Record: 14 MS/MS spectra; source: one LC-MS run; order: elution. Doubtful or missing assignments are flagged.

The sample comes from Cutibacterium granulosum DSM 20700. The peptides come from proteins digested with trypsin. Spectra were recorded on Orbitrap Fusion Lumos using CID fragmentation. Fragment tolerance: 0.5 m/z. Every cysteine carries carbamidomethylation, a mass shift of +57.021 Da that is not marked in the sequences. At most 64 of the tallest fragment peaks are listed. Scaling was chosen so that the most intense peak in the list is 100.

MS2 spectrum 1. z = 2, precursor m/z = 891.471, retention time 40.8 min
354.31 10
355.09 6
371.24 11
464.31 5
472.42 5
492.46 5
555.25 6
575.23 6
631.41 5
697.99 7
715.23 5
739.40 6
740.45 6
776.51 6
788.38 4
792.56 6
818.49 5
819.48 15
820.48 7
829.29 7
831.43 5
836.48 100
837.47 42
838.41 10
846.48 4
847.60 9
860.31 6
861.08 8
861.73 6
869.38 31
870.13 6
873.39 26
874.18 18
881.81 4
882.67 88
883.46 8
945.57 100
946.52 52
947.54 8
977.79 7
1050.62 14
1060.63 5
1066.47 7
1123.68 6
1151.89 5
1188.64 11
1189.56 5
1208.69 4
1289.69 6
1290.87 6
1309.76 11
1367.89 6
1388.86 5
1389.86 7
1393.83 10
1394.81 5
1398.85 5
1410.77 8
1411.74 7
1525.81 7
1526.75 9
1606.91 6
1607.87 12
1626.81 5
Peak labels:
y3: 371.24
y4: 472.42
y7: 846.48
y8: 945.57
y9: 1060.63
y11: 1188.64
y12: 1289.69
y13: 1388.86
y14: 1525.81
b4: 492.46
b8: 836.48
b10: 1066.47
b11: 1123.68
b12: 1309.76
b13: 1410.77
y3-NH3: 354.31
y15-NH3: 1607.87
b8-H2O: 818.49
b8-NH3: 819.48
b13-NH3: 1393.83
a4: 464.31
b8-NH3 iso1: 820.48
b8 iso1: 837.47
y8 iso1: 946.52
y11 iso1: 1189.56
y12 iso1: 1290.87
b13-NH3 iso1: 1394.81
b13 iso1: 1411.74
Best match: RVHVTGADVMGWTPVR isolated at M+1, very high

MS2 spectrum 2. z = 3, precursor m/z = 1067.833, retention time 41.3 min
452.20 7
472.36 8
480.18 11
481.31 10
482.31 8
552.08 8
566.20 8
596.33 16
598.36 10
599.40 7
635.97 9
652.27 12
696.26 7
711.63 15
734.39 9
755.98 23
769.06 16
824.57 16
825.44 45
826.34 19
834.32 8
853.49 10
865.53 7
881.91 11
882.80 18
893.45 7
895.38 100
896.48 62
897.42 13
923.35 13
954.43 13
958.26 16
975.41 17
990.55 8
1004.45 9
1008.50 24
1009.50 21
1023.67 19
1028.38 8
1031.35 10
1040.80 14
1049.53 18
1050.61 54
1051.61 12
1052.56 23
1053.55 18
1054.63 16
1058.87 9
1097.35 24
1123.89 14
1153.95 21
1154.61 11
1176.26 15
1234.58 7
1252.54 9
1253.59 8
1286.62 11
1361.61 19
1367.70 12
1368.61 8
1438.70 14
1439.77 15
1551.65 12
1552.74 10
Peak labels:
y4: 481.31
y5: 596.33
y8: 895.38
y9: 1008.50
y11: 1252.54
y12: 1367.70
y13: 1438.70
y14: 1551.65
y17²⁺: 958.26
y25²⁺: 1361.61
b5: 480.18
b7: 652.27
b10: 923.35
b11: 1052.56
b13: 1286.62
b15²⁺: 769.06
b16²⁺: 825.44
b17²⁺: 881.91
b21²⁺: 1097.35
b22²⁺: 1153.95
y9-H2O: 990.55
y11-H2O: 1234.58
a5: 452.20
y8 iso1: 896.48
b11 iso1: 1053.55
y11 iso1: 1253.59
y12 iso1: 1368.61
y13 iso1: 1439.77
y14 iso1: 1552.74
Best match: ADGVHATAEAEPHHLLLADEDIPSDDGNYK isolated at M+1, very high

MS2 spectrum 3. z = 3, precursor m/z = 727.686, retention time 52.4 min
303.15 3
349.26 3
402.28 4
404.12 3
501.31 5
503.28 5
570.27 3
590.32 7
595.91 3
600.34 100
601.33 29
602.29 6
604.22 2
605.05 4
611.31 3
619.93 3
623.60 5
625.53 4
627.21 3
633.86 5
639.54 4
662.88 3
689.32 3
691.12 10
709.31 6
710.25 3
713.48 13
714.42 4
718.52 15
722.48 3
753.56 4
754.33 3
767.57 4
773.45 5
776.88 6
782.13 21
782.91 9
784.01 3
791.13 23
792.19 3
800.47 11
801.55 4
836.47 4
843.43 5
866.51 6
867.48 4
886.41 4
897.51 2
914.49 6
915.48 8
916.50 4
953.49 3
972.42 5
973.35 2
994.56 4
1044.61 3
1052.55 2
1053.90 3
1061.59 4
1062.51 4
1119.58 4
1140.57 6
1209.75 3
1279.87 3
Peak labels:
y3: 404.12
y4: 503.28
y5: 600.34
y6: 713.48
y7: 800.47
y8: 914.49
y9: 1061.59
b4: 501.31
b7: 843.43
b8: 972.42
b9: 1119.58
b10²⁺: 633.86
b11²⁺: 691.12
b13²⁺: 791.13
y8-NH3: 897.51
b13-H2O²⁺: 782.13
y5 iso1: 601.33
y6 iso1: 714.42
y7 iso1: 801.55
b8 iso1: 973.35
Best match: TDQRENVEFFNSLPVNDR isolated at M+1, high

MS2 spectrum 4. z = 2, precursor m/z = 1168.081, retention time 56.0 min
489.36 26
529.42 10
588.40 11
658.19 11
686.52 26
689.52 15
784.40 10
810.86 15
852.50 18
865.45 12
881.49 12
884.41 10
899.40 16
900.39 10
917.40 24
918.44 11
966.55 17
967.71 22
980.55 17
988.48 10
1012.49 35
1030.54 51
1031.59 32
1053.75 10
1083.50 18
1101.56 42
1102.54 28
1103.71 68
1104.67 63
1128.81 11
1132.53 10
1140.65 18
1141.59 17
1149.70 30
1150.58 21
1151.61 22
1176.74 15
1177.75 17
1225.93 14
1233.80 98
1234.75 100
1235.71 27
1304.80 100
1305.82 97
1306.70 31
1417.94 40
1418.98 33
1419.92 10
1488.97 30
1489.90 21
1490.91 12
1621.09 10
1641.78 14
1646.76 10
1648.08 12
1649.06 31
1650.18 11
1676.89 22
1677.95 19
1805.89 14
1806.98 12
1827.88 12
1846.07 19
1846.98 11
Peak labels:
y5: 489.36
y6: 588.40
y7: 689.52
y8: 852.50
y9: 966.55
y11: 1176.74
y12: 1233.80
y13: 1304.80
y14: 1417.94
y15: 1488.97
y17: 1676.89
y18: 1805.89
y20²⁺: 967.71
b6: 529.42
b7: 658.19
b10: 917.40
b11: 1030.54
b12: 1101.56
b19: 1846.07
b10-H2O: 899.40
b11-H2O: 1012.49
b12-H2O: 1083.50
b13-H2O: 1140.65
b19-H2O: 1827.88
b10-H2O iso1: 900.39
b10 iso1: 918.44
b11 iso1: 1031.59
b12 iso1: 1102.54
y13 iso1: 1305.82
y14 iso1: 1418.98
y15 iso1: 1489.90
y17 iso1: 1677.95
y18 iso1: 1806.98
b19 iso1: 1846.98
Best match: AEAEGAESTAIAGPINYTVTVGGR isolated at M+1, moderate / AEAEGAESTAIAGPIN(deam)YTVTVGGR, very low
Either deamidation, or the instrument picked a heavier isotope.

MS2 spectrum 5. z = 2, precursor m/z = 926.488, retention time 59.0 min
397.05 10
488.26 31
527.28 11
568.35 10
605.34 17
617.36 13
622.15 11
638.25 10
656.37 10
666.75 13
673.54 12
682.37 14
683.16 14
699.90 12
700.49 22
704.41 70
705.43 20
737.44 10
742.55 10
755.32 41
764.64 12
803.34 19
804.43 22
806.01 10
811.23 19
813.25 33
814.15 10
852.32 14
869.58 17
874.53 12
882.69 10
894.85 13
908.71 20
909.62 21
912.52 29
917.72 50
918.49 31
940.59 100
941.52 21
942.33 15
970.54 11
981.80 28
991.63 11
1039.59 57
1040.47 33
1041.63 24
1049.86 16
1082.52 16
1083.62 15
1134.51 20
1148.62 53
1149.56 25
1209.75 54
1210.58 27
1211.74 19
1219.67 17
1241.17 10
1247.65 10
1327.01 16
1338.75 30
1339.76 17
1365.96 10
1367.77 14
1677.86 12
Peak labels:
y4: 488.26
y5: 617.36
y6: 704.41
y7: 803.34
y8: 940.59
y9: 1039.59
y11: 1209.75
y11²⁺: 605.34
y12: 1338.75
y14²⁺: 755.32
b7: 700.49
b9: 912.52
b11: 1148.62
b16: 1677.86
b7-H2O: 682.37
precursor-H2O²⁺: 917.72
y6 iso1: 705.43
y8 iso1: 941.52
y9 iso1: 1040.47
b11 iso1: 1149.56
y11 iso1: 1210.58
y12 iso1: 1339.76
Best match: VEDGIEGLVHVSELAER, high

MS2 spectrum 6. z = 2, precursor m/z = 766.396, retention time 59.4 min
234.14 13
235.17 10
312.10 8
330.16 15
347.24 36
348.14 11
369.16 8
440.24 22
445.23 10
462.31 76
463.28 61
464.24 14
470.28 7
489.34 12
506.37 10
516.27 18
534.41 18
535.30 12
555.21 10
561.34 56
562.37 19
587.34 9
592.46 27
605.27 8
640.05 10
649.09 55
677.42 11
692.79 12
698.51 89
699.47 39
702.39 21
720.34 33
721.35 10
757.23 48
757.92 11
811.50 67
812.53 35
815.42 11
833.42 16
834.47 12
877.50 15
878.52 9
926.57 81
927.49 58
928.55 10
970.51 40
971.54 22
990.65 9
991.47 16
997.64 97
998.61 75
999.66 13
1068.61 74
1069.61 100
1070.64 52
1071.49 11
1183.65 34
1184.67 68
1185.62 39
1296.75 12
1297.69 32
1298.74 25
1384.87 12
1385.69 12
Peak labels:
y2: 234.14
y3: 347.24
y4: 462.31
y5: 561.34
y6: 698.51
y7: 811.50
y8: 926.57
y9: 997.64
y10: 1068.61
y11: 1183.65
y11²⁺: 592.46
y12: 1296.75
y12²⁺: 649.09
b2: 235.17
b5: 534.41
b6: 605.27
b7: 720.34
b8: 833.42
b9: 970.51
b10: 1069.61
b11: 1184.67
b12: 1297.69
y12-H2O²⁺: 640.05
b5-H2O: 516.27
b6-H2O: 587.34
b7-H2O: 702.39
b8-H2O: 815.42
a5: 506.37
b3-H2O or y3-NH3: 330.16
b4-H2O or y4-NH3: 445.23
precursor-H2O²⁺: 757.23
y5 iso1: 562.37
y6 iso1: 699.47
b7 iso1: 721.35
y7 iso1: 812.53
y8 iso1: 927.49
b9 iso1: 971.54
y9 iso1: 998.61
b10 iso1: 1070.64
b11 iso1: 1185.62
b12 iso1: 1298.74
Best match: FSLDAADLHVDLSK isolated at M+1, very high

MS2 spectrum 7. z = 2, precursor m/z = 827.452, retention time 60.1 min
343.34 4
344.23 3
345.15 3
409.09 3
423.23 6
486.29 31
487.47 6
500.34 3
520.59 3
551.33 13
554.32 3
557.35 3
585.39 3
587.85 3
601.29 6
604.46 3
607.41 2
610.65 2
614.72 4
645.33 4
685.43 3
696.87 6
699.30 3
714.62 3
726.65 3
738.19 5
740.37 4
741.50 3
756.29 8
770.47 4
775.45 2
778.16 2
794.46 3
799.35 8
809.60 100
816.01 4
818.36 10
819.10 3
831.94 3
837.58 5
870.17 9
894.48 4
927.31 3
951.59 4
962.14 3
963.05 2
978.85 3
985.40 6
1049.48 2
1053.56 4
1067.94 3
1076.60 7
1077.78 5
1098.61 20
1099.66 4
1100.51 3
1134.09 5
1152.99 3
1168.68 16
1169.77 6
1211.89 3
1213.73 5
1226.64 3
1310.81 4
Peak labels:
y4: 486.29
y5: 601.29
y7: 837.58
y8: 951.59
y9: 1098.61
y10: 1213.73
b9: 1053.56
b10: 1168.68
b4-H2O: 423.23
b6-H2O: 685.43
precursor-H2O²⁺: 818.36
y4 iso1: 487.47
y9 iso1: 1099.66
b10 iso1: 1169.77
Best match: TLILN(deam)FNVHDPITR, high / TLILNFN(deam)VHDPITR, very low
Localization is not certain.

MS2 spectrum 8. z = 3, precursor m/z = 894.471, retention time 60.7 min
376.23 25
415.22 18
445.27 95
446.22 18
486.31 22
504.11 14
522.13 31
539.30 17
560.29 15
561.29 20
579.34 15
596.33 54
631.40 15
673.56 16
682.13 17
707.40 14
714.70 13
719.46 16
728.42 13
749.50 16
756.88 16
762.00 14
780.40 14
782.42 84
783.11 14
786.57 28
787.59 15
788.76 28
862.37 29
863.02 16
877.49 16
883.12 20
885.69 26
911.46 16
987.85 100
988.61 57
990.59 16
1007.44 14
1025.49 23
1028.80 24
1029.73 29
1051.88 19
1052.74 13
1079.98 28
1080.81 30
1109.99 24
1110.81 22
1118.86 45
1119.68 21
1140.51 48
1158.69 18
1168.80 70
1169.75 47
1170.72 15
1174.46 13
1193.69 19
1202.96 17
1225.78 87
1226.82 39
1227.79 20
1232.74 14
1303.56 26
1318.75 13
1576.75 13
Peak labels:
y5: 445.27
y6: 560.29
y7: 673.56
y8: 786.57
y9: 885.69
y11: 1168.80
y12: 1225.78
y13²⁺: 682.13
y14²⁺: 762.00
y19²⁺: 987.85
y20²⁺: 1051.88
y24²⁺: 1202.96
b5: 522.13
b6: 579.34
b7: 707.40
b12: 1158.69
b13: 1318.75
b14²⁺: 728.42
b14³⁺: 486.31
b15²⁺: 756.88
b21²⁺: 1118.86
b6-H2O: 561.29
b14-H2O²⁺: 719.46
y5 iso1: 446.22
y8 iso1: 787.59
y11 iso1: 1169.75
y12 iso1: 1226.82
Best match: EFSSAGKPLGAICHGPWVLIDAGVAK isolated at M+1, very high

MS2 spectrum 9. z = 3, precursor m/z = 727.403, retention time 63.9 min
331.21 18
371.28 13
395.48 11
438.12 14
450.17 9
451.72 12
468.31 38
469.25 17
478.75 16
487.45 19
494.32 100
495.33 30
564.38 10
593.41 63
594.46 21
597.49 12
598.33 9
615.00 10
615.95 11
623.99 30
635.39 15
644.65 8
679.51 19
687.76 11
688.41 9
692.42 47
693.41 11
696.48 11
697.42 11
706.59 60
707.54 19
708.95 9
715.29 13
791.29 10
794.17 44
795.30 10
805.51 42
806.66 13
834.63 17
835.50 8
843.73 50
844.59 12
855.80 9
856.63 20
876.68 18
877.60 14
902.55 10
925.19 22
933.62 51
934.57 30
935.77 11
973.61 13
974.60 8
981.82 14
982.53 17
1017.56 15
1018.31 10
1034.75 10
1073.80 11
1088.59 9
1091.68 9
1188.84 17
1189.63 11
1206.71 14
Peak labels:
y3: 331.21
y4: 494.32
y5: 593.41
y6: 706.59
y7: 805.51
y8: 876.68
y9: 933.62
y10: 1034.75
y11: 1091.68
y12: 1206.71
b5: 564.38
b6: 635.39
b7: 692.42
b8²⁺: 395.48
b9: 902.55
b10: 973.61
b10²⁺: 487.45
b11: 1088.59
b13²⁺: 623.99
b17²⁺: 794.17
b18²⁺: 843.73
b19²⁺: 925.19
b20²⁺: 981.82
b13-H2O²⁺: 615.00
b18-H2O²⁺: 834.63
y4 iso1: 495.33
y5 iso1: 594.46
b7 iso1: 693.41
y6 iso1: 707.54
y7 iso1: 806.66
y9 iso1: 934.57
b10 iso1: 974.60
Best match: HQLANAGPLADGTGAVLVYLAK isolated at M+1, very high

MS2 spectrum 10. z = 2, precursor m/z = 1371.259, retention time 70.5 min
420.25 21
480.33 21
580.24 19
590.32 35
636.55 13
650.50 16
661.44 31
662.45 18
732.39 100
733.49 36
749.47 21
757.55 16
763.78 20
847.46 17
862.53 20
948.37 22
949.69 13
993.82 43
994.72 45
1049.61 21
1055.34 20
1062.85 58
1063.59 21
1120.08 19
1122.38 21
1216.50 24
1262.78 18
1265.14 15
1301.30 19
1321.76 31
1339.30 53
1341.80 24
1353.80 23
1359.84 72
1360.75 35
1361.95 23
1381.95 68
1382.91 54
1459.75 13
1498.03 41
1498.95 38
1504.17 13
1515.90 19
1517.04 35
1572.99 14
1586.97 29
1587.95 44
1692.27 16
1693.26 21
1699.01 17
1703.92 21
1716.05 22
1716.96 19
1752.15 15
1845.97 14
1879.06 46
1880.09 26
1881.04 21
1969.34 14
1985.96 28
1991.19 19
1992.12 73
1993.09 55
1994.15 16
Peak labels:
y3: 420.25
y5: 590.32
y6: 661.44
y7: 732.39
y8: 847.46
y10: 1049.61
y12: 1262.78
y13: 1359.84
y14: 1515.90
y15: 1586.97
y16: 1716.05
y17: 1879.06
y18: 1992.12
y23²⁺: 1216.50
b7: 636.55
b9: 862.53
b13: 1381.95
y13-H2O: 1341.80
y16-NH3: 1699.01
b19-H2O: 1991.19
b8 or y14-H2O²⁺: 749.47
y7 iso1: 733.49
y13 iso1: 1360.75
b13 iso1: 1382.91
y16 iso1: 1716.96
y17 iso1: 1880.09
y18 iso1: 1993.09
Best match: VPIGVIGIIYEARPNVTTDAAGICLK isolated at M+1, high

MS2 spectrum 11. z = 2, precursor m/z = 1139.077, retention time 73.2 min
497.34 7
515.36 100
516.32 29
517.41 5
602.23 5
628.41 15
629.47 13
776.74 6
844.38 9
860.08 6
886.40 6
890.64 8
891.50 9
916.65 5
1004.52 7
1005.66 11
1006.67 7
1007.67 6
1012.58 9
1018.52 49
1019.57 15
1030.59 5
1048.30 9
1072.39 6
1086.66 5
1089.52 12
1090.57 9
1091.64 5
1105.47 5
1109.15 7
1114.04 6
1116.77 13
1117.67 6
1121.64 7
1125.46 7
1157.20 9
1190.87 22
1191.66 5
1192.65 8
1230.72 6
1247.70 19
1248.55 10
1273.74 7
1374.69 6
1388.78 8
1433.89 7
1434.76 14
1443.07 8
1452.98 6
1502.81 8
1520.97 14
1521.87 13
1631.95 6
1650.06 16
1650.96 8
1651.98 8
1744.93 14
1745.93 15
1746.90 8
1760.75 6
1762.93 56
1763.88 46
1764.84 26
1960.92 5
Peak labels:
y5: 515.36
y6: 628.41
y8: 890.64
y9: 1005.66
y11: 1247.70
y12: 1433.89
y13: 1520.97
b8: 844.38
b9: 1030.59
b14: 1650.06
b15: 1762.93
b17: 1960.92
y5-H2O: 497.34
y10-H2O: 1116.77
y11-NH3: 1230.72
b9-H2O: 1012.58
b10-H2O: 1125.46
b15-H2O: 1744.93
y5 iso1: 516.32
y9 iso1: 1006.67
y11 iso1: 1248.55
y13 iso1: 1521.87
b14 iso1: 1650.96
b15 iso1: 1763.88
Best match: ASELVEQSWIEN(deam)DFIPTVAK, moderate

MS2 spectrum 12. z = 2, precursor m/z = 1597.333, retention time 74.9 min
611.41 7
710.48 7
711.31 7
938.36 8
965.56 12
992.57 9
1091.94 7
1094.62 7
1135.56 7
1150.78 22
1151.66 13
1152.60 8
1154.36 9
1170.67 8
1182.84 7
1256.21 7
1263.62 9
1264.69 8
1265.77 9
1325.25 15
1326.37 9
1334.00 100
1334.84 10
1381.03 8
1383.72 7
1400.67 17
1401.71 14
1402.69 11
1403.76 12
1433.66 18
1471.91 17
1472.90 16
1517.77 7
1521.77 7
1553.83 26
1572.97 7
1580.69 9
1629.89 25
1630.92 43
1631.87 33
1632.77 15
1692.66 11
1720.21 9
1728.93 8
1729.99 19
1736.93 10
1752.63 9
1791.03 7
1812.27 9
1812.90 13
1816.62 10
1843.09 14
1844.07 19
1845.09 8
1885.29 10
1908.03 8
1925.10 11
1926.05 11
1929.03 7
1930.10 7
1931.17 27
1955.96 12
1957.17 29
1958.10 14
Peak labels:
y9: 965.56
y10: 1094.62
y11: 1151.66
y12: 1264.69
y16: 1630.92
y17: 1729.99
y18: 1844.07
y19: 1957.17
y26²⁺: 1334.00
b19: 1929.03
y13-H2O: 1383.72
y11 iso1: 1152.60
y16 iso1: 1631.87
y18 iso1: 1845.09
b19 iso1: 1930.10
y19 iso1: 1958.10
Best match: LTNVVPPDVAMVLNVGTAHLGEFGSQ(deam)DAIAR isolated at M+1, low / LTNVVPPDVAMVLNVGTAHLGEFGSQDAIAR isolated at M+2, very low / LTNVVPPDVAMVLN(deam)VGTAHLGEFGSQDAIAR isolated at M+1, very low
Either deamidation, or the instrument picked a heavier isotope.

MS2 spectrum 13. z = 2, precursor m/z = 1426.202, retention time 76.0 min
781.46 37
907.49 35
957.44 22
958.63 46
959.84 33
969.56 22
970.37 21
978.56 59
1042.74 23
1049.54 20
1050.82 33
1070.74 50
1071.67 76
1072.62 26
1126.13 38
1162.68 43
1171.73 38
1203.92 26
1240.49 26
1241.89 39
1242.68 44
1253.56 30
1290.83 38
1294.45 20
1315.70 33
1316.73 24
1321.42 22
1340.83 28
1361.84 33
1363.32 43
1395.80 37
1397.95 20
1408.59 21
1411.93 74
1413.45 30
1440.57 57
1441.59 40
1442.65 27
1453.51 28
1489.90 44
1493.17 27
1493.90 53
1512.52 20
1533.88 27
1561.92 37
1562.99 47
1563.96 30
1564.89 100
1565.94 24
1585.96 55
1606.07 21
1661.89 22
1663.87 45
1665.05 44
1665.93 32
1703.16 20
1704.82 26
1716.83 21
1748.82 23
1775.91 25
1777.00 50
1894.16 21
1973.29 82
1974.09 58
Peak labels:
y8: 957.44
y9: 1070.74
y11: 1240.49
b13: 1395.80
Best match: SNFITGFPGETDEDVAVLHDFLAQAR isolated at M+2, very low / LVTTGLGSETDLTAMQALAAQATMATER, very low / SNFITGFPGETDEDVAVLHDFLAQ(deam)AR isolated at M+1, very low

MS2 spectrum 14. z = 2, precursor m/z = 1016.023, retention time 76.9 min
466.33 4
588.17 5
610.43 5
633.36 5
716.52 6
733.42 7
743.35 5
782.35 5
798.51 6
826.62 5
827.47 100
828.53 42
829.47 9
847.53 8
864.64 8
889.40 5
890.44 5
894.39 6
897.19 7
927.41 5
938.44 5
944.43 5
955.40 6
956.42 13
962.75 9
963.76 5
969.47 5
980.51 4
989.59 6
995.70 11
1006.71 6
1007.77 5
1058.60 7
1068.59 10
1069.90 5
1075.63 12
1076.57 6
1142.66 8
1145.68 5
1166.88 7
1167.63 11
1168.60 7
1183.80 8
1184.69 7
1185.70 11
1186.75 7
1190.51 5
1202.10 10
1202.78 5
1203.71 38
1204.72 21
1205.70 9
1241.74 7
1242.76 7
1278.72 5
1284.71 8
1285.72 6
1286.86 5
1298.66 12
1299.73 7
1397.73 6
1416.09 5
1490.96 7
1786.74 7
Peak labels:
y7: 827.47
y9: 1068.59
y10: 1183.80
y11: 1284.71
b7: 847.53
b9: 1075.63
b10: 1203.71
y8-NH3: 938.44
b9-NH3: 1058.60
b10-H2O: 1185.70
precursor-H2O²⁺: 1006.71
y7 iso1: 828.53
b9 iso1: 1076.57
y10 iso1: 1184.69
b10 iso1: 1204.72
y11 iso1: 1285.72
Best match: FEWGLLTDIQPPDLETR isolated at M+1, high